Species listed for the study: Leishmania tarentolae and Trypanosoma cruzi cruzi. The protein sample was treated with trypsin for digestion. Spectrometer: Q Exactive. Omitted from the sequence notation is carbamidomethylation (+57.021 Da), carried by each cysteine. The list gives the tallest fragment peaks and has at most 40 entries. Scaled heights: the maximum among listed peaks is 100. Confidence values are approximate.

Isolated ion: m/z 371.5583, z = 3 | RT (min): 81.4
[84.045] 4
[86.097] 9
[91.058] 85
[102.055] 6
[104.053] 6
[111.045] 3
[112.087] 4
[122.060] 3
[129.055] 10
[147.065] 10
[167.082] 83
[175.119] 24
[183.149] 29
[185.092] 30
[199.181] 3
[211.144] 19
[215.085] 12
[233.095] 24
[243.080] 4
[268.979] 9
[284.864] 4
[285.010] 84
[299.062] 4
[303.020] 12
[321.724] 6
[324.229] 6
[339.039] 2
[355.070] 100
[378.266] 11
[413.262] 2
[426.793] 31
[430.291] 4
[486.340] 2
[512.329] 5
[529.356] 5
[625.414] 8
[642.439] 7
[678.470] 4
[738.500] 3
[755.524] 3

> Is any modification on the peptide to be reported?
No modifications to list.

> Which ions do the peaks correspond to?
175.119 y1 | 430.291 y3 | 529.356 y4 | 642.439 y5 | 321.724 y5 2+ | 755.524 y6 | 378.266 y6 2+ | 426.793 y7 2+ | 284.864 y7 3+ | 413.262 y3-NH3 | 512.329 y4-NH3 | 625.414 y5-NH3 | 738.500 y6-NH3 | 243.080 b2-H2O | 102.055 a1 | 233.095 a2 | 324.229 int. PLL | 678.470 int. PLLVVR | 84.045 immonium E-H2O | 86.097 immonium L/I | 104.053 immonium M | 112.087 immonium R-NH3

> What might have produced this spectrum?
EMPLLVVRR
Confidence in the match: 0.99